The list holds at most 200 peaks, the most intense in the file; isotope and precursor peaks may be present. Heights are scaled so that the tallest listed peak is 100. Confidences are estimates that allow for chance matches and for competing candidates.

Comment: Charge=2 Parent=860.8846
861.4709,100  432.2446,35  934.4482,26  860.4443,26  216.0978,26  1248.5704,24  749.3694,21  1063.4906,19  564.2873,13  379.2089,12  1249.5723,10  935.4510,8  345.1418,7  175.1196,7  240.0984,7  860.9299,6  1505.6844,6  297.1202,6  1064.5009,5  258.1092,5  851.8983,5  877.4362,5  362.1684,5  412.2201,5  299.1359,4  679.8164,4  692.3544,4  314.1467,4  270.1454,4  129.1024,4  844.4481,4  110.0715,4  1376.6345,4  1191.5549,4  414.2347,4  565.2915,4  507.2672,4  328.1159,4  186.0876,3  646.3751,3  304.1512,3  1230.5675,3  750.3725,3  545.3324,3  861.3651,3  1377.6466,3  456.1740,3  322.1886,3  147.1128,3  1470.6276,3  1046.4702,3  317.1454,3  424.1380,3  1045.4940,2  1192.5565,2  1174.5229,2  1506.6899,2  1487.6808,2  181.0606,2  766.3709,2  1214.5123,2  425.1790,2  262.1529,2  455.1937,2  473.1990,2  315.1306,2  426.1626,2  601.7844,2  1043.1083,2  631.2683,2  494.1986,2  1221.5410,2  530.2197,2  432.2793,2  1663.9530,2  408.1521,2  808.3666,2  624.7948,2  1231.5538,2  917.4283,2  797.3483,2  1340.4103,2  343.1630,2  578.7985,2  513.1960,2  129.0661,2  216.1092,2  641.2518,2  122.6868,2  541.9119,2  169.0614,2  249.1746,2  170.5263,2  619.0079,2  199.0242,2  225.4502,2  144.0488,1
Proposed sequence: SQEQGQEGQGQGQGFR [0.99]
Elemental formula: C68H105N25O28
Calculated mass: 1719.7561 Da
Error: -0.8 ppm
Intensity explained: 51%
Bonds covered: 14 of 15
Measured neutral mass: 1719.755 Da
Fragment annotation:
- 175.1196: y1
- 322.1886: y2
- 379.2089: y3
- 507.2672: y4
- 564.2873: y5
- 692.3544: y6
- 749.3694: y7
- 877.4362: y8
- 934.4482: y9
- 1063.4906: y10
- 1191.5549: y11
- 1248.5704: y12
- 624.7948: y12(2+)
- 1376.6345: y13
- 1505.6844: y14
- 216.0978: b2
- 345.1418: b3
- 473.1990: b4
- 530.2197: b5
- 1214.5123: b12
- 917.4283: y9-NH3
- 1045.4940: y10-H2O
- 1046.4702: y10-NH3
- 1174.5229: y11-NH3
- 1230.5675: y12-H2O
- 1231.5538: y12-NH3
- 679.8164: y13-H2O(2+)
- 1487.6808: y14-H2O
- 808.3666: y15-H2O(2+)
- 328.1159: b3-NH3
- 455.1937: b4-H2O
- 456.1740: b4-NH3
- 513.1960: b5-NH3
- 641.2518: b6-NH3
- 317.1454: a3
- 186.0876: int QG
- 240.0984: int QE-H2O
- 258.1092: int QE
- 297.1202: int EQG-H2O
- 314.1467: int QGQ
- 315.1306: int EQG
- 565.2915: y5 13C
- 750.3725: y7 13C
- 935.4510: y9 13C
- 1064.5009: y10 13C
- 1192.5565: y11 13C
- 1249.5723: y12 13C
- 1377.6466: y13 13C
- 1506.6899: y14 13C

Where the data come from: The sample: organism: Brassica napus; material: rapeseed protein isolate; extract: alkaline extraction, acid precipitation, soluble at pH 7.2, ultrafiltration 3 kDa. Proteins were digested with trypsin. Fragment spectra were generated by HCD and measured on Orbitrap Exploris 480.